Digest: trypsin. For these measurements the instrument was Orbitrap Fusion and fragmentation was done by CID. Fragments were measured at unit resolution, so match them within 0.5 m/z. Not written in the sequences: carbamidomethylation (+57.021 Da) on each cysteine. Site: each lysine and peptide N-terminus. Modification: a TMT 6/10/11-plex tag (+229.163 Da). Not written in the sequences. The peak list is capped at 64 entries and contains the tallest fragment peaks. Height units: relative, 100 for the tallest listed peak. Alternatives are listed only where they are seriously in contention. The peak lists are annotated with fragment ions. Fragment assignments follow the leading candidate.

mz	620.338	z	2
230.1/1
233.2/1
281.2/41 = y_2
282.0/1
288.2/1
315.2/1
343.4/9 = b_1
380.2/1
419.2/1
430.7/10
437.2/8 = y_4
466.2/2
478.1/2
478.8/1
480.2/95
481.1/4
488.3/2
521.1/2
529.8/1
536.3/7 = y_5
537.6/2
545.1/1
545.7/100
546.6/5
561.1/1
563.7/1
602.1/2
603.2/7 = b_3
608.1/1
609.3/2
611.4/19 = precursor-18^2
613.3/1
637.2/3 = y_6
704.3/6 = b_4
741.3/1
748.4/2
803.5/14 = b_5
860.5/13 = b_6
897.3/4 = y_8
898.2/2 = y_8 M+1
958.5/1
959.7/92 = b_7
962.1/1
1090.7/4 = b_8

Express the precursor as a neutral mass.
Evaluating 2 × (m/z − 1.00728) gives 1238.661 Da.

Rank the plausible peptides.
IPYTVGVMM (99%)

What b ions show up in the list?
b1, b3, b4, b5, b6, b7 and b8.

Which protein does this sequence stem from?
pyruvate, phosphate dikinase (PAPYR_9710, A0ABQ8UCJ7), residues 786 to 794 (shared; other genes: 1).

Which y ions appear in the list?
y2, y4, y5, y6 and y8.

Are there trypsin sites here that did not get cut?
No, none.